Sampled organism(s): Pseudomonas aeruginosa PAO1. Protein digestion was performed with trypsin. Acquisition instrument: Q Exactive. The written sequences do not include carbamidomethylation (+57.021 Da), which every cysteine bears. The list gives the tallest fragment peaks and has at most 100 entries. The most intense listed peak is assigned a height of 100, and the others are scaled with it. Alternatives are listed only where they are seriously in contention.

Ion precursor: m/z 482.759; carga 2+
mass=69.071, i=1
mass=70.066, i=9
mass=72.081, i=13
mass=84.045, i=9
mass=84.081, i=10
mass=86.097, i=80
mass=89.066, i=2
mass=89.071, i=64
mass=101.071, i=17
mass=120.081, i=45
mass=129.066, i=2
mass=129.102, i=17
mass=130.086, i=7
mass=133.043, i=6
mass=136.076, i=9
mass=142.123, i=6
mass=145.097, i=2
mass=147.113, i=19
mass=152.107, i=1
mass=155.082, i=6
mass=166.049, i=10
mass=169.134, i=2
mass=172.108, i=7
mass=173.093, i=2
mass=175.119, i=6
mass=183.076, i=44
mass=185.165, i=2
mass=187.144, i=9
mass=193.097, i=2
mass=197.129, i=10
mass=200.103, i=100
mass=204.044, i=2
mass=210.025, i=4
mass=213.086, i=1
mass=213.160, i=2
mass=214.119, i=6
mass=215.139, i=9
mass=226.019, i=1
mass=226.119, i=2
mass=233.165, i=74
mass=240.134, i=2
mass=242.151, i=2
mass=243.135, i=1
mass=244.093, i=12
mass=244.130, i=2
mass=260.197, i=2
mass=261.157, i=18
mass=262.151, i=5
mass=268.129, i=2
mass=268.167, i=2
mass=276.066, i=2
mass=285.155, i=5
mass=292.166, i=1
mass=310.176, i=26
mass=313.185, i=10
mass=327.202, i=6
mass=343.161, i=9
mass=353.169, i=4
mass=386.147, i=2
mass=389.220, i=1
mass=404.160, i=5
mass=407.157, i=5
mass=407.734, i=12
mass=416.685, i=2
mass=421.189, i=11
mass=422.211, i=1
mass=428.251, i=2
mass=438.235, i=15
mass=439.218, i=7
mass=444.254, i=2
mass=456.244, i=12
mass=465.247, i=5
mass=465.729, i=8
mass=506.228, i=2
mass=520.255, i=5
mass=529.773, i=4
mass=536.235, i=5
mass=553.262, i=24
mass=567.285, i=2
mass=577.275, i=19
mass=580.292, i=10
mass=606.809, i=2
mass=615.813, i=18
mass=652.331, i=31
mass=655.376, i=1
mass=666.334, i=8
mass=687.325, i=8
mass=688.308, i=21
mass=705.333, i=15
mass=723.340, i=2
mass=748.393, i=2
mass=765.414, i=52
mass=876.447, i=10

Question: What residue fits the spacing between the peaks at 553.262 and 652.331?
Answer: Difference 99.069, in line with valine (V) (residue mass 99.068).

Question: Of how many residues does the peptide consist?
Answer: Its length is 8 residues.

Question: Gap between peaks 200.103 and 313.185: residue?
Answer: The residue mass of leucine or isoleucine (L/I) is 113.084, which matches the gap of 113.082.

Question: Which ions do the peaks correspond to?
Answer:
- 147.113: y1 +K
- 310.176: y2 +Y
- 439.218: y3 +E
- 553.262: y4 +N
- 652.331: y5 +V
- 765.414: y6 +I
- 200.103: b2 +AQ
- 313.185: b3 +I
- 129.102: y1-H2O
- 130.086: y1-NH3
- 292.166: y2-H2O
- 536.235: y4-NH3
- 268.129: y4-H2O²⁺
- 748.393: y6-NH3
- 876.447: y7-NH3
- 438.235: y7-H2O²⁺
- 183.076: b2-NH3
- 172.108: a2
- 185.165: int. IV-CO
- 213.160: int. IV
- 214.119: int. VN
- 242.151: int. QI
- 244.093: int. NE
- 327.202: int. IVN
- 343.161: int. VNE
- 407.157: int. NEY
- 456.244: int. IVNE
- 506.228: int. VNEY
- 72.081: immonium V
- 84.045: immonium E-H2O
- 84.081: immonium K-NH3
- 86.097: immonium L/I
- 101.071: immonium Q
- 136.076: immonium Y

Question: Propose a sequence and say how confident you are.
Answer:
* AQIVNEYK	0.99
Probable co-eluting peptide: FIQGVCNK, charge 2, m/z 483.25; its peaks: b2 261.157, b3 389.220, y3 421.189, y4 520.255, y5 577.275, y6 705.333